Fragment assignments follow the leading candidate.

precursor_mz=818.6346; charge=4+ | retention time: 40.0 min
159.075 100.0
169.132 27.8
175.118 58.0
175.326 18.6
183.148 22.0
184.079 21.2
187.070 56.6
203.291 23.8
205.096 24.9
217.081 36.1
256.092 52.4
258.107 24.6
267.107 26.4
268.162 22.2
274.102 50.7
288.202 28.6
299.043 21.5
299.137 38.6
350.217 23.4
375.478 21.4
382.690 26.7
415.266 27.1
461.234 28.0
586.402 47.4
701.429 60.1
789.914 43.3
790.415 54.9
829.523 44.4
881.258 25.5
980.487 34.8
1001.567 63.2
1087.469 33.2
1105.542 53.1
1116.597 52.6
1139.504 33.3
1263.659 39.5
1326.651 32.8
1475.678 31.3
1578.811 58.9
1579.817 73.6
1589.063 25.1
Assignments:
ion	m/z
y1 +R	175.118
y5	586.402
y6 +D	701.429
y7 +K	829.523
y7^2	415.266
y9 +GD	1001.567
y10 +N[Deamidated]	1116.597
y11 +F	1263.659
y14 +PAF	1578.811
y14^2	789.914
b2 +DA	187.070
b3 +S	274.102
b3-H2O	256.092
a2	159.075
int. GF	205.096
int. SE	217.081
int. EQ	258.107
int. EH	267.107
int. HVI	350.217
y14^2 isotope	790.415
y14 isotope	1579.817
Top hit: DASEGFGEQFM[Oxidation]EHVIPAFFN[Deamidated]GDKDGILKR (85%) or DASEGFGEQFMEH[Oxidation]VIPAFFN[Deamidated]GDKDGILKR (5%)
The peaks do not settle the modification site.
Modified residues: oxidation on M11 and deamidation on N20
Monoisotopic mass: 3270.5292 Da
Precursor error: -6.1 ppm
Matched intensity: 64%
Bond coverage: 10 of 28
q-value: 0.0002
Protein's organism: Flavobacterium johnsoniae

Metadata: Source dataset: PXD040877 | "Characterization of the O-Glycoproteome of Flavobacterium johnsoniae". Biological source: Flavobacterium johnsoniae UW101. Recorded for this sample: strain: UW101; material: soluble fraction; extract: SDS-PAGE gel bands, trypsin digest. The protein sample was treated with trypsin for digestion. Acquisition instrument: Orbitrap Fusion Lumos.